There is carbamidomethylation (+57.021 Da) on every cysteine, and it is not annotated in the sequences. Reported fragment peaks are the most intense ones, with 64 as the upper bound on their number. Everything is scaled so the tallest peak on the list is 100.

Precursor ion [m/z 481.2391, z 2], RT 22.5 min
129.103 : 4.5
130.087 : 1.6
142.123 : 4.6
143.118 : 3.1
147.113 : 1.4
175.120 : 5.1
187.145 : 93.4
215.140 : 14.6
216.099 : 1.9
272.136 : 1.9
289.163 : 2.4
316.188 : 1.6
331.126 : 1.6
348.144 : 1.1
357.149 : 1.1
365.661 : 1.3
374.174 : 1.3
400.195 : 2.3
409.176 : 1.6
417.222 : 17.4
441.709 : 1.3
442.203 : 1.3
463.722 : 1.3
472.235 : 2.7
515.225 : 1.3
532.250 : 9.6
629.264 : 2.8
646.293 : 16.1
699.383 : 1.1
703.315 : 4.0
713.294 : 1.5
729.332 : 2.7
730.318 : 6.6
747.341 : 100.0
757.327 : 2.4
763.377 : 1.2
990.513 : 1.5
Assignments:
- 175.120: y1 +R
- 289.163: y2 +N
- 417.222: y3 +Q
- 532.250: y4 +D
- 646.293: y5 +N
- 747.341: y6 +T
- 374.174: y6²⁺
- 215.140: b2 +TI
- 316.188: b3 +T
- 272.136: y2-NH3
- 400.195: y3-NH3
- 515.225: y4-NH3
- 629.264: y5-NH3
- 729.332: y6-H2O
- 730.318: y6-NH3
- 365.661: y6-NH3²⁺
- 187.145: a2
- 472.235: precursor-H2O²⁺
- 216.099: TN internal
- 331.126: TND internal
Likeliest peptide: TITNDQNR
Confidence in the match: 0.99
Next best: none
Chemical formula: C37H64N14O16; Precursor error: +1.2 ppm; Explained intensity: 89%; Bond coverage: 6 of 7; Source protein: Endoplasmic reticulum chaperone BiP (HSPA5, P11021); Protein positions: 525-532; Precursor neutral mass: 960.464 Da

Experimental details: The sample originates from Homo sapiens. The data were collected using HCD fragmentation.